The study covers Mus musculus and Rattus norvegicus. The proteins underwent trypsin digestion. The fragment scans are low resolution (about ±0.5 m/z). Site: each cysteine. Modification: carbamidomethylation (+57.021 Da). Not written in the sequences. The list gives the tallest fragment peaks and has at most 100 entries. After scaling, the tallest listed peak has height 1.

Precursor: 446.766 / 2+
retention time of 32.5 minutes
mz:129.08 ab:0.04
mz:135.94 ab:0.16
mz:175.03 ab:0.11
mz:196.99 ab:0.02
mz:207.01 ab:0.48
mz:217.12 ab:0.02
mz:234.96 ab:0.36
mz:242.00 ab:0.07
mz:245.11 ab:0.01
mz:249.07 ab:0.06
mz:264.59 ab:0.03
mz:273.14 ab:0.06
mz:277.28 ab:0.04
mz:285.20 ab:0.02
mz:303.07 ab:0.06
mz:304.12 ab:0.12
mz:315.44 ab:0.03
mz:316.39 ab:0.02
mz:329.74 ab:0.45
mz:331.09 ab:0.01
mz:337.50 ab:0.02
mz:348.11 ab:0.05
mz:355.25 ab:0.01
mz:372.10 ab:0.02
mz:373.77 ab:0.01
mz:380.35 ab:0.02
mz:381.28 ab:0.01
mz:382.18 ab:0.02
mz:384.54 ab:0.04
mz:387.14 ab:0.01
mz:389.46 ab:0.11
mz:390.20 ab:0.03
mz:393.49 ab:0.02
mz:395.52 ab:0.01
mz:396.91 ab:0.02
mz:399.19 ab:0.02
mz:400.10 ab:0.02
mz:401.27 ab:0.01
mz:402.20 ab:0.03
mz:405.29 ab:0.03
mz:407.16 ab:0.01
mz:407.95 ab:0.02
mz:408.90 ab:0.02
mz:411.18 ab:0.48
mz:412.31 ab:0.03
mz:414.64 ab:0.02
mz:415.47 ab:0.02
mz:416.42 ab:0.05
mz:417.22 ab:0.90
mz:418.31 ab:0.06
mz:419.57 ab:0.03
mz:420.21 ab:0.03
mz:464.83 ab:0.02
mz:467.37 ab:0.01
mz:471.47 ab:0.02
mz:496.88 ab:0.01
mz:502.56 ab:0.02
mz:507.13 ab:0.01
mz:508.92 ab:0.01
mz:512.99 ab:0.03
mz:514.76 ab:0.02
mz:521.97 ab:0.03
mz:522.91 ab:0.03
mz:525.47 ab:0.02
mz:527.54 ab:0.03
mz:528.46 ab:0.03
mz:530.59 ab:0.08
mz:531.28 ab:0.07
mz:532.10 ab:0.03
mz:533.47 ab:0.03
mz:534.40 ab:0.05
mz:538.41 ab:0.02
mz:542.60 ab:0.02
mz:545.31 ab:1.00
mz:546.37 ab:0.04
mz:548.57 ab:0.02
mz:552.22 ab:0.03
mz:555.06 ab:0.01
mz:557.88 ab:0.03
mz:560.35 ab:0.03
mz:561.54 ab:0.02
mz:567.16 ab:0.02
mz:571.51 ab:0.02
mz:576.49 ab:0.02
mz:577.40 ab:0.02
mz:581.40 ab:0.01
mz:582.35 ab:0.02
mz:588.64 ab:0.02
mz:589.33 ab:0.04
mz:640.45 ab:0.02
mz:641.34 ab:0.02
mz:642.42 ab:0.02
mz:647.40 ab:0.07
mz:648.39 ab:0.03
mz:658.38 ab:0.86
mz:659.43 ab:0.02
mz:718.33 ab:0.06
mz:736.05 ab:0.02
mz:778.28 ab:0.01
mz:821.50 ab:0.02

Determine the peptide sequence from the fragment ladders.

Precursor at m/z 446.766 and 2+, hence neutral mass 891.517 Da.

Stepping through the y ions from the C-terminus, beginning from water plus a proton (19.018):
y1 175.03: +156.01 = R
y2 304.12: +129.09 = E
y3 417.22: +113.10 = L/I
y4 545.31: +128.09 = K/Q
y5 658.38: +113.07 = L/I
y6 821.50: +163.12 = Y
From the last y ion up to MH+: 71.02 = A

b fragments, read from the N-terminus, starting with one proton (1.007):
b2 234.96: +233.95 = tentatively A + Y, or F + S, or H + P, or M(+15.99) + S, order unknown
b3 348.11: +113.15 = L/I
b5 589.33: +241.22 = tentatively K/Q + L/I, order unknown
b6 718.33: +129.00 = E
Whole peptide (MH+, less water) minus the last b ion: 156.18 = R

The matching sequence is AYLKLER, which has a calculated mass of 891.518 Da. The ladders do not distinguish L from I or K from Q.

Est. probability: 0.99
Annotated peaks:
545.31 → y4+
417.22 → y3+
658.38 → y5+
207.01 → a2+
411.18 → y6++
329.74 → y5++
234.96 → b2+
135.94 → Imm-Y
304.12 → y2+
175.03 → y1+
418.31 → y3+ iso1
718.33 → b6+
348.11 → b3+
546.37 → y4+ iso1
589.33 → b5+
659.43 → y5+ iso1
821.50 → y6+
641.34 → y5-NH3+